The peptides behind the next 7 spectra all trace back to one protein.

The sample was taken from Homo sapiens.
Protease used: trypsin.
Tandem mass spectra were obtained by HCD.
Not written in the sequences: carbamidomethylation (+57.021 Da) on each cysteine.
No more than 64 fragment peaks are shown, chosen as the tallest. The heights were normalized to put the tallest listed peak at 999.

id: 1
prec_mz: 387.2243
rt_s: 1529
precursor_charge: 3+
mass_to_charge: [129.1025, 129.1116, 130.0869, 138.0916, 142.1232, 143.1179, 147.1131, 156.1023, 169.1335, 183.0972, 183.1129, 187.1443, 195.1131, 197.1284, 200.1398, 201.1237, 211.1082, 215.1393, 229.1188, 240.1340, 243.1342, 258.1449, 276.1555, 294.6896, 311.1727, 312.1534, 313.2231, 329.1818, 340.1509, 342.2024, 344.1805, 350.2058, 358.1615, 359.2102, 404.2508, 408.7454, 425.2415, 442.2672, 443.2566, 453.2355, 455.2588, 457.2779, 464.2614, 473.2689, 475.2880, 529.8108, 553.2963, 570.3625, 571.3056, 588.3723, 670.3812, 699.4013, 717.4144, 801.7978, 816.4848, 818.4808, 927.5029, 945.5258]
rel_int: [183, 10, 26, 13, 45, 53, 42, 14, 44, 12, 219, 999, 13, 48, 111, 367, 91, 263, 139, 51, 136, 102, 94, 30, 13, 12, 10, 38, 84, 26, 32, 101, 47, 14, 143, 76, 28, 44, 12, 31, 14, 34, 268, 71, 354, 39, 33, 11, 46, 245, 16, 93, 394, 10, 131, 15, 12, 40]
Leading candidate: TLEVEIAKEK
Estimated probability: 99%
Annotated peaks: 129.1025 y1-H2O | 130.0869 y1-NH3 | 147.1131 y1 | 187.1443 a2 | 197.1284 b2-H2O | 200.1398 internal AK | 201.1237 internal EV-CO | 211.1082 internal EV-H2O | 215.1393 b2 | 229.1188 internal EV | 243.1342 internal LE | 258.1449 y2-H2O | 276.1555 y2 | 294.6896 y5++ | 311.1727 internal AKE-H2O | 313.2231 internal IAK | 329.1818 internal AKE | 340.1509 internal EVE-H2O | 342.2024 internal LEV | 344.1805 b3 | 350.2058 y6-H2O++ | 358.1615 internal EVE | 359.2102 y6++ | 404.2508 y3 | 408.7454 y7++ | 425.2415 b4-H2O | 442.2672 internal EIAK | 457.2779 y4-H2O | 464.2614 y8-H2O++ | 473.2689 y8++ | 475.2880 y4 | 529.8108 y9++ | 570.3625 y5-H2O | 588.3723 y5 | 699.4013 y6-H2O | 717.4144 y6 | 816.4848 y7 | 945.5258 y8

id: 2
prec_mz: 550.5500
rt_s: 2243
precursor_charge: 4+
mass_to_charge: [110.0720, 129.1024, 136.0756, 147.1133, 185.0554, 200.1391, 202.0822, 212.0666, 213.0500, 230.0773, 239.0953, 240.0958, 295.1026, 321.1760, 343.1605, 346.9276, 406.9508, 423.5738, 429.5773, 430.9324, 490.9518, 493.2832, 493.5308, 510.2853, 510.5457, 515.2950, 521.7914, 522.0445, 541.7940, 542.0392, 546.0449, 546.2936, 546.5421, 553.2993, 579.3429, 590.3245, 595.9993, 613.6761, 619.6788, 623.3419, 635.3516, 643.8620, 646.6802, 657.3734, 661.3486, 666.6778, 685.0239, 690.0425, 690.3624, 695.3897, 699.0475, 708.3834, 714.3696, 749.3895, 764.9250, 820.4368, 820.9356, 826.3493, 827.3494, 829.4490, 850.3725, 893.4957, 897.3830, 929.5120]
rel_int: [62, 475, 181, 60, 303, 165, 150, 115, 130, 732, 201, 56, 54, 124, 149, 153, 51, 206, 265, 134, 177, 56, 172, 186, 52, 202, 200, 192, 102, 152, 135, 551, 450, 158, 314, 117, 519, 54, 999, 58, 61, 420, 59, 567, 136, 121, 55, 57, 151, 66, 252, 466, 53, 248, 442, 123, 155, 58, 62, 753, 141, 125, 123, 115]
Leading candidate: DNLAKELEEKKREAEQLR
Estimated probability: 99%
Annotated peaks: 200.1391 internal AK | 202.0822 a2 | 212.0666 b2-H2O | 213.0500 b2-NH3 | 230.0773 b2 | 343.1605 b3 | 429.5773 y10+++ | 493.2832 y16++++ | 510.2853 y12+++ | 515.2950 y8++ | 521.7914 y17++++ | 522.0445 y17++++ iso1 | 546.0449 p-H2O++++ | 546.2936 p-NH3++++ | 546.5421 p-NH3++++ iso1 | 553.2993 y13+++ | 579.3429 y9++ | 595.9993 y14+++ | 619.6788 y15+++ | 635.3516 y10-NH3++ | 643.8620 y10++ | 657.3734 y16+++ | 695.3897 y17+++ | 708.3834 y11++ | 764.9250 y12++ | 820.4368 y13-H2O++ | 820.9356 y13-NH3++ | 829.4490 y13++ | 893.4957 y14++

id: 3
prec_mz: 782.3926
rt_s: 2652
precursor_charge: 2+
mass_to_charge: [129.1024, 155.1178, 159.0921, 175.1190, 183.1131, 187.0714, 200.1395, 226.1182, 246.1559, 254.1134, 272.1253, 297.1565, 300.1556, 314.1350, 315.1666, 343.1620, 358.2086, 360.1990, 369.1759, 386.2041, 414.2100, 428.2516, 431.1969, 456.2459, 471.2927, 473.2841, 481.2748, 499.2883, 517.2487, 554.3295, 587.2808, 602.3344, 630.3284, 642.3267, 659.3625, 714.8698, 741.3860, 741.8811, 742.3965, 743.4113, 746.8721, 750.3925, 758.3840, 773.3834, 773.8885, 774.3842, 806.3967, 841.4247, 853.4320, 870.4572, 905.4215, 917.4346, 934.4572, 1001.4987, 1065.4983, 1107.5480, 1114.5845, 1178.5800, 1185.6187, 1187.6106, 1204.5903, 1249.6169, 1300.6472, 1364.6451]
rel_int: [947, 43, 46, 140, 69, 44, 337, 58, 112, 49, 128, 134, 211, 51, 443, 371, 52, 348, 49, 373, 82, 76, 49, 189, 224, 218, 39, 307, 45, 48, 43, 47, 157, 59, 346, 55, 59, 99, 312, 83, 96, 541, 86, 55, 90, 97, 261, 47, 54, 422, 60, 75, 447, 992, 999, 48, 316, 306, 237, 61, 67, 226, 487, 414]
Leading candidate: AKDAIMQM(+15.99)WLNAR
Estimated probability: 99%
Annotated peaks: 159.0921 imm(W) | 175.1190 y1 | 183.1131 b2-NH3 | 187.0714 internal DA | 200.1395 b2 | 246.1559 y2 | 297.1565 b3-H2O | 300.1556 internal DAI | 315.1666 b3 | 358.2086 a4 | 360.1990 y3 | 369.1759 b4-NH3 | 386.2041 b4 | 428.2516 internal KDAI | 431.1969 internal DAIM | 471.2927 a5 | 473.2841 y4 | 481.2748 b5-H2O | 499.2883 b5 | 602.3344 a6 | 630.3284 b6 | 659.3625 y5 | 714.8698 y12-CH4SO++ | 742.3965 y6-CH4SO | 746.8721 y12++ | 750.3925 p-CH4SO++ | 758.3840 b7 | 773.3834 p-H2O++ | 773.8885 p-H2O++ iso1 | 774.3842 p-H2O++ iso2 | 806.3967 y6 | 841.4247 b8-CH4SO | 870.4572 y7-CH4SO | 905.4215 b8 | 917.4346 y7-NH3 | 934.4572 y7 | 1001.4987 y8-CH4SO | 1065.4983 y8 | 1114.5845 y9-CH4SO | 1178.5800 y9 | 1185.6187 y10-CH4SO | 1204.5903 b10 | 1249.6169 y10 | 1300.6472 y11-CH4SO | 1364.6451 y11

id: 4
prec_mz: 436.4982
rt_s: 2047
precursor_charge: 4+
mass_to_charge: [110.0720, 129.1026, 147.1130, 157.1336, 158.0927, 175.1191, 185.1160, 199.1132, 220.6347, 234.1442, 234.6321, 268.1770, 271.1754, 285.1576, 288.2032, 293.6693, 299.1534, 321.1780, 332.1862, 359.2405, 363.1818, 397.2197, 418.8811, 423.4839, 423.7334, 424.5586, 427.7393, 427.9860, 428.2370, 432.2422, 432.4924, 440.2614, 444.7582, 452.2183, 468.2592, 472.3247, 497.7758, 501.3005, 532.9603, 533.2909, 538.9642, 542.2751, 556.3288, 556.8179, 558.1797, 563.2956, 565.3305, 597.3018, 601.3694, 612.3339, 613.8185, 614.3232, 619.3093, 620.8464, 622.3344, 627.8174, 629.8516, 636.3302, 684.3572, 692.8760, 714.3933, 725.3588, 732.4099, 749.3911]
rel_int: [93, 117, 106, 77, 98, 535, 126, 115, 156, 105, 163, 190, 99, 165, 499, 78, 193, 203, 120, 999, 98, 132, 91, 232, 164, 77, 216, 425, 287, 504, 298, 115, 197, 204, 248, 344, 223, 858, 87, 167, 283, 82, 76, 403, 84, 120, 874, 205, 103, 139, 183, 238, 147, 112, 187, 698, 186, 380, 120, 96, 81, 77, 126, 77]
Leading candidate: KREAEQLRMELAIR
Estimated probability: 99%
Annotated peaks: 158.0927 y1-NH3 | 175.1191 y1 | 199.1132 b3-NH3++ | 234.6321 b4-NH3++ | 268.1770 b2-NH3 | 271.1754 y2-NH3 | 288.2032 y2 | 299.1534 b5-NH3++ | 359.2405 y3 | 363.1818 b6-NH3++ | 397.2197 b3-NH3 | 424.5586 b10+++ | 428.2370 b7++ | 432.2422 p-NH3++++ | 432.4924 p-NH3++++ iso1 | 444.7582 y7++ | 468.2592 b4-NH3 | 472.3247 y4 | 497.7758 b8-NH3++ | 501.3005 y8++ | 538.9642 y13+++ | 556.3288 y9-H2O++ | 556.8179 y9-NH3++ | 563.2956 b9-NH3++ | 565.3305 y9++ | 597.3018 b5-NH3 | 601.3694 y5 | 614.3232 b5 | 620.8464 y10-H2O++ | 627.8174 b10-NH3++ | 629.8516 y10++ | 636.3302 b10++ | 684.3572 b11-NH3++ | 692.8760 b11++ | 714.3933 y6-H2O | 725.3588 b6-NH3 | 732.4099 y6

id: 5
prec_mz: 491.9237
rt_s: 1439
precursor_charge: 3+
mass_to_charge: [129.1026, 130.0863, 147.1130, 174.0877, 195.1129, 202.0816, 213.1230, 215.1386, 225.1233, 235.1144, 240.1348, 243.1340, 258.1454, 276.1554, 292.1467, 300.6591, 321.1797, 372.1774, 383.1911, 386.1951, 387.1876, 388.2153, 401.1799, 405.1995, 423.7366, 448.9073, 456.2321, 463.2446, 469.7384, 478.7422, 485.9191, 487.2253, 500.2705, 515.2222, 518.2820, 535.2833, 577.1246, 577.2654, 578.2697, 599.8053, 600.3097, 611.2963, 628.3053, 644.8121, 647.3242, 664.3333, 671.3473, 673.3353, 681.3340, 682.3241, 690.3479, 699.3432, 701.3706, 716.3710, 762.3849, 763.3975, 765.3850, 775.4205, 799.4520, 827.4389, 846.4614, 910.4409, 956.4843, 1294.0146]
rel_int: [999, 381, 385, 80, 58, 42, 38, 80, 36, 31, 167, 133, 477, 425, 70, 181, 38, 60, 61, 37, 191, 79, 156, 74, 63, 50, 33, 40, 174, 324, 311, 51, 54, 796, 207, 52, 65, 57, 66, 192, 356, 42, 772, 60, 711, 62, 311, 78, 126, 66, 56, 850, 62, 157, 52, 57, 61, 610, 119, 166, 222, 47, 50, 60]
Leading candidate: ERDNLAKELEEK
Estimated probability: 99%
Annotated peaks: 129.1026 y1-H2O | 130.0863 y1-NH3 | 147.1130 y1 | 215.1386 internal EL-CO | 225.1233 internal EL-H2O | 243.1340 internal EL | 258.1454 y2-H2O | 276.1554 y2 | 372.1774 internal ELE | 387.1876 y3-H2O | 388.2153 y6++ | 401.1799 b3 | 405.1995 y3 | 423.7366 y7++ | 448.9073 y11+++ | 469.7384 b8-H2O++ | 478.7422 b8++ | 485.9191 p-H2O+++ | 487.2253 a4 | 500.2705 y4-H2O | 515.2222 b4 | 518.2820 y4 | 535.2833 b9++ | 599.8053 b10++ | 600.3097 a5 | 628.3053 b5 | 647.3242 y5 | 664.3333 b11++ | 671.3473 a6 | 681.3340 b6-H2O | 682.3241 b6-NH3 | 699.3432 b6 | 775.4205 y6 | 827.4389 b7 | 846.4614 y7 | 956.4843 b8

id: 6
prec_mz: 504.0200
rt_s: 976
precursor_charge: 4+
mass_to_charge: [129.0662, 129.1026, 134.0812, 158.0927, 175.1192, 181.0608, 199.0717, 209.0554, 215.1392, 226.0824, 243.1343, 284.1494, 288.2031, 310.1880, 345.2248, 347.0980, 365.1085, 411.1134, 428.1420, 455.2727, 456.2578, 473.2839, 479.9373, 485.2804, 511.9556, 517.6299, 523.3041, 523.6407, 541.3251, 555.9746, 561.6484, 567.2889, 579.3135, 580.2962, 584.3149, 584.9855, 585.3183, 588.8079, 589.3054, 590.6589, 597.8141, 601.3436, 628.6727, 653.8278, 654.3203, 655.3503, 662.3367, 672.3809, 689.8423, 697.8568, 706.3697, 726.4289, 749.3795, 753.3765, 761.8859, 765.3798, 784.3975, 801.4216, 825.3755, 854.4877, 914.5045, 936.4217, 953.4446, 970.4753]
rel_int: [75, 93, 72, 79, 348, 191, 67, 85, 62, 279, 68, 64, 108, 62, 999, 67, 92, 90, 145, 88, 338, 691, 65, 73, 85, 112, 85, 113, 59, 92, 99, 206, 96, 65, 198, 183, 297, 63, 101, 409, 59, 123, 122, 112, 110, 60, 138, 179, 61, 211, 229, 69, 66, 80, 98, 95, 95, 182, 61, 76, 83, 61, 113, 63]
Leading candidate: ENSDLQRQKLEAQQGLR
Estimated probability: 99%
Annotated peaks: 158.0927 y1-NH3 | 175.1192 y1 | 215.1392 internal LE-CO | 226.0824 b2-H2O | 243.1343 internal LE | 288.2031 y2 | 345.2248 y3 | 428.1420 b4-H2O | 455.2727 y4-H2O | 456.2578 y4-NH3 | 473.2839 y4 | 523.3041 y13+++ | 523.6407 y13+++ iso1 | 561.6484 y14+++ | 584.3149 y5-NH3 | 590.6589 y15+++ | 597.8141 b10-H2O++ | 601.3436 y5 | 628.6727 y16+++ | 655.3503 y6-NH3 | 662.3367 b11-H2O++ | 672.3809 y6 | 697.8568 b12-H2O++ | 761.8859 b13-H2O++ | 784.3975 y7-NH3 | 801.4216 y7 | 914.5045 y8 | 953.4446 b8-H2O

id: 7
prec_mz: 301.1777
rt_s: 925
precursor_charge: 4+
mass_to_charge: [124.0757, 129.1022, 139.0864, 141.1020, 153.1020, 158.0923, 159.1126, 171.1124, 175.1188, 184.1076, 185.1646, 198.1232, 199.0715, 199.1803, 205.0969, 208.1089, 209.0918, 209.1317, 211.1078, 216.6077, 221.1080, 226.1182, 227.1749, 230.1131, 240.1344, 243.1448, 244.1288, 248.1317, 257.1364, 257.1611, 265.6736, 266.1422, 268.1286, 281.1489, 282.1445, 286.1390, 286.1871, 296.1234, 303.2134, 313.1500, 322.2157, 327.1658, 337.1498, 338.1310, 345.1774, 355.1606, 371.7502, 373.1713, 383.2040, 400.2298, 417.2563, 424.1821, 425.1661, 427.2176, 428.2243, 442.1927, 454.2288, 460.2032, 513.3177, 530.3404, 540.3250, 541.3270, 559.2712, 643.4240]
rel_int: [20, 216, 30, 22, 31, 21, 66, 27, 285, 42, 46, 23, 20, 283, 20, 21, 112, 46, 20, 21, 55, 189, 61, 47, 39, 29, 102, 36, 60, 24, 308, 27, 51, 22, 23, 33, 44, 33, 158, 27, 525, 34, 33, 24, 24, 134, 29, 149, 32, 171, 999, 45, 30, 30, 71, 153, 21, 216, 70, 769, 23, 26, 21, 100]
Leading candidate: DKESVLLNKR
Estimated probability: 99%
Annotated peaks: 158.0923 y1-NH3 | 175.1188 y1 | 199.1803 internal LL-CO | 209.1317 y3++ | 226.1182 b2-H2O | 227.1749 internal LL | 243.1448 internal NK | 244.1288 b2 | 257.1611 y4-NH3++ | 265.6736 y4++ | 286.1871 y2-NH3 | 303.2134 y2 | 322.2157 y5++ | 345.1774 a3 | 355.1606 b3-H2O | 371.7502 y6++ | 373.1713 b3 | 400.2298 y3-NH3 | 417.2563 y3 | 442.1927 b4-H2O | 460.2032 b4 | 513.3177 y4-NH3 | 530.3404 y4 | 559.2712 b5 | 643.4240 y5

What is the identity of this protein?
Plasmalemma vesicle-associated protein (PLVAP, Q9BX97).

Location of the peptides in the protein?
AKDAIMQMWLNAR (94-106), TLEVEIAKEK (167-176), DKESVLLNKR (182-191), ENSDLQRQKLEAQQGLR (300-316), ERDNLAKELEEK (357-368), DNLAKELEEKKREAEQLR (359-376), KREAEQLRMELAIR (369-382).

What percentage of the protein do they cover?
The peptides cover 76 of the 442 residues, i.e. 17%.